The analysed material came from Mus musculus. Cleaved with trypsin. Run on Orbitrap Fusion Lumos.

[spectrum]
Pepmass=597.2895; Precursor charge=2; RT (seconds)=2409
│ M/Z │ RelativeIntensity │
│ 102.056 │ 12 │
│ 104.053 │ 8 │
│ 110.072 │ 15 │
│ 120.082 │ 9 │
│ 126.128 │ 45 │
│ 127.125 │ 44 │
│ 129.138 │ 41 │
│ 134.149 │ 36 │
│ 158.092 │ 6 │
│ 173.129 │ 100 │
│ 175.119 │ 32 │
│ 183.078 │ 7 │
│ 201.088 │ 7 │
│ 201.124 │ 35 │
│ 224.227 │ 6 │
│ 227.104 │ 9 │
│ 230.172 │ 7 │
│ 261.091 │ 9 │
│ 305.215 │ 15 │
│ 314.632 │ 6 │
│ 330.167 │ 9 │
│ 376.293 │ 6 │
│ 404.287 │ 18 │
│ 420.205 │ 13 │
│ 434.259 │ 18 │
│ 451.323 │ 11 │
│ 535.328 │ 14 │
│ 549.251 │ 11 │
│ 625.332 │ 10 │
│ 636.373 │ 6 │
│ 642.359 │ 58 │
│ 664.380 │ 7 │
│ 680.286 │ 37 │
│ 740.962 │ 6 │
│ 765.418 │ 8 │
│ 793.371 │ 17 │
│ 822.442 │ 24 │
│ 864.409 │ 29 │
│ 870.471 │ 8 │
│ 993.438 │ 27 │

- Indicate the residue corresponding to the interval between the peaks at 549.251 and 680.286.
  Here the gap is 131.035, a match for methionine (M) with its residue mass of 131.040.

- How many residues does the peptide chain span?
  10 residues in total.

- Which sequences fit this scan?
  SIEALMEMNR (prob. 99%)

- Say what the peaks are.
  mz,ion
173.129,a2
680.286,y5
201.124,b2
175.119,y1
864.409,y7
993.438,y8
793.371,y6
420.205,y3
102.056,E immonium
549.251,y4
261.091,internal ME
330.167,b3
104.053,M immonium
183.078,internal EA-H2O
201.088,internal EA
158.092,y1-NH3

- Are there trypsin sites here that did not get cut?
  It has none.